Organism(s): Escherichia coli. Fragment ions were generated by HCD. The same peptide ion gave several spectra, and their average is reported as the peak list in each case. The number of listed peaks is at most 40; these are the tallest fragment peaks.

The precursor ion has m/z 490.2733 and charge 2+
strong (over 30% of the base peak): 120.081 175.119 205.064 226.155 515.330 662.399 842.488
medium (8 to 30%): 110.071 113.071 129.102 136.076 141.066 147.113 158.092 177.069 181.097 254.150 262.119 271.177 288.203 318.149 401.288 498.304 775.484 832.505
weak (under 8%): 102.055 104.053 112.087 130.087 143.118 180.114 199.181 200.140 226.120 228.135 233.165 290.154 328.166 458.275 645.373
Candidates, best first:
- M[Oxidation]GLFNLLR	very high, 99%
Modifications: oxidation on M1
Molecular formula: C44H74N12O11S
Calculated monoisotopic mass: 978.5321 Da
Intensity explained: 74%
Protein's organism: Escherichia coli
Marked peaks:
104.053  M immonium
112.087  R-NH3 immonium
120.081  F immonium
141.066  b2-CH4SO
158.092  y1-NH3
175.119  y1
177.069  a2
200.140  NL-CO internal
205.064  b2
228.135  NL internal
254.150  b3-CH4SO
262.119  FN internal
271.177  y2-NH3
288.203  y2
290.154  a3
318.149  b3
401.288  y3
458.275  p-CH4SO++
498.304  y4-NH3
515.330  y4
645.373  y5-NH3
662.399  y5
775.484  y6
832.505  y7